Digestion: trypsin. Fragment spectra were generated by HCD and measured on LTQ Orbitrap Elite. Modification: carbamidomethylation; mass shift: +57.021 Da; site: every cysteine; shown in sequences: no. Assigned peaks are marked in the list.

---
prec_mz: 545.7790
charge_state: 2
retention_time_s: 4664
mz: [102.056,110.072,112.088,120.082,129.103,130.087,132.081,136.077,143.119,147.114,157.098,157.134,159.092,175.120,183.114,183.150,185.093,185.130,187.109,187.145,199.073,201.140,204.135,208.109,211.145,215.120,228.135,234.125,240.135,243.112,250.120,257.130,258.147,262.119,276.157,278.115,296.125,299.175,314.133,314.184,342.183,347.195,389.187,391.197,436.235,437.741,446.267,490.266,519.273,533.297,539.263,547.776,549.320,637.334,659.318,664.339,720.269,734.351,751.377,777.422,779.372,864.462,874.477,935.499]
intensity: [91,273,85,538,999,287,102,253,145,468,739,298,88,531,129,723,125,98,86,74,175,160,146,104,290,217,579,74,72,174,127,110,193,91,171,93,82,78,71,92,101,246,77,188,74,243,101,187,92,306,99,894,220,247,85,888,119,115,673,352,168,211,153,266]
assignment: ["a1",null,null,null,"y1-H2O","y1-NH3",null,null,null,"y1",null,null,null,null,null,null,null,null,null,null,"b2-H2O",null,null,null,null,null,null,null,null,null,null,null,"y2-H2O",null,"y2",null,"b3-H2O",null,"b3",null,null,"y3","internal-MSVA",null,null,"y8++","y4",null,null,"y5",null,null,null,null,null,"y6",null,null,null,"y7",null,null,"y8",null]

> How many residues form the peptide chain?
Residues: 10.

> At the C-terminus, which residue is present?
Lysine, written K.

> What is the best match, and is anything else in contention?
(+42.01)-SSPIMSVAEK [99%]
Another precursor seems to contribute: GVAINFVTDR (2+, m/z 546.30): 157.098 = b2, 175.120 = y1, 228.135 = b3, 391.197 = y3, 490.266 = y4, 637.334 = y5, 751.377 = y6, 864.462 = y7, 935.499 = y8